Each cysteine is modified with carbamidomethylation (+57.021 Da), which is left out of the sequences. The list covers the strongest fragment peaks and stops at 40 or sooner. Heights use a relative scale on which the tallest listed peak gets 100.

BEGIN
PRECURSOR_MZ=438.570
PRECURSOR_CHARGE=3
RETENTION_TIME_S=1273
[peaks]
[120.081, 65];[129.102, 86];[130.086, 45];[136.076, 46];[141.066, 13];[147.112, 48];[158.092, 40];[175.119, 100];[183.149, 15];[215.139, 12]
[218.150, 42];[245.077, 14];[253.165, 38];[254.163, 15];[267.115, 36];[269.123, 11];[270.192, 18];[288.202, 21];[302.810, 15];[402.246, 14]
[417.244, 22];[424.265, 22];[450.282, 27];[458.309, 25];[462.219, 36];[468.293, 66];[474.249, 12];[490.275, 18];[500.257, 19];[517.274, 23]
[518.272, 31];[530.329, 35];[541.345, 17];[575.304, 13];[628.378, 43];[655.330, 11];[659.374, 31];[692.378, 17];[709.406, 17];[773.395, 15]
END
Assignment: RPYTHELIER
Chance of being right: 99%
Mods: none | Formula: C58H92N18O17 | Calculated monoisotopic mass: 1312.6888 Da | Intensity explained: 31% | Bonds covered: 6 of 9 | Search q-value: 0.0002 | From protein: Glutamate racemase (murI, B4F1H6) | Position in protein: 146-155 | Measured neutral mass: 1312.688 Da | Order not fixed by the main ion series: R1-P2, Y3-T4, I8-E9
Matched peaks: immonium Y (136.076) | y1-NH3 (158.092) | y1 (175.119) | b2 (254.163) | y3 (417.244) | a4 (490.275) | b4-H2O (500.257) | b4 (518.272) | y4 (530.329) | b5 (655.330) | y5 (659.374)

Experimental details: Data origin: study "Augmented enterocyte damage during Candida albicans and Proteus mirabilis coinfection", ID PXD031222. Organisms in this study: Candida albicans and Proteus mirabilis HI4320. Sample details: strain: HI4320; medium: KBM cell culture medium; treatment: none (unconditioned medium); time: 5 h. Cleaved with trypsin. Instrument for these spectra: Q Exactive HF.